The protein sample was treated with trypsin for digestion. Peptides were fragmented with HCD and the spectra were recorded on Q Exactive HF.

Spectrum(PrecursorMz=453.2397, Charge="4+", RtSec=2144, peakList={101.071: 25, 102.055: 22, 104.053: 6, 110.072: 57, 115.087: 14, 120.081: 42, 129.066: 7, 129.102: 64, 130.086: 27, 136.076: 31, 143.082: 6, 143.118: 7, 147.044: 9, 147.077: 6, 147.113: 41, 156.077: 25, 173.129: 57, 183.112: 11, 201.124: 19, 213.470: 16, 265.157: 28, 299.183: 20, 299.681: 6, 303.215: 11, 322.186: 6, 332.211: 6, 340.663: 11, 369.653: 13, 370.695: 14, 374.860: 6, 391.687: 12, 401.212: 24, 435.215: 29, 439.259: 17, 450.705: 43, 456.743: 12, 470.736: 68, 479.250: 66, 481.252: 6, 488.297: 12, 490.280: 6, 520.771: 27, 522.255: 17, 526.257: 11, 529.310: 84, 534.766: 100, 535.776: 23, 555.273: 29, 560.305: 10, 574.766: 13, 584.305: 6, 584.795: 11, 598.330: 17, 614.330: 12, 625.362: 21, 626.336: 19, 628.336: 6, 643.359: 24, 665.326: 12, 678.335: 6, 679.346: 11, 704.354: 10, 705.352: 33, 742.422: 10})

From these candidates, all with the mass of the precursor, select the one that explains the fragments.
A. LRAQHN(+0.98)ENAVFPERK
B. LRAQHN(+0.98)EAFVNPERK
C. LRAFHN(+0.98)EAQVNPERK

Choose C, LRAFHN(+0.98)EAQVNPERK.

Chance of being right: 95%
Peaks accounted for:
mz,ion
534.77,b9^2+
529.31,y4
470.74,b8^2+
129.10,y1-18
110.07,immonium H
120.08,immonium F
147.11,y1
435.22,b7^2+
555.27,b14^3+
265.16,y4^2+
130.09,y1-17
101.07,immonium Q
643.36,y5
535.78,y9^2+
102.06,immonium E
625.36,b5
626.34,y5-17
370.70,b6^2+
488.30,b4
303.22,y2
526.26,b9-17^2+
584.80,y10-17^2+
742.42,y6
584.31,b10^2+
322.19,y5^2+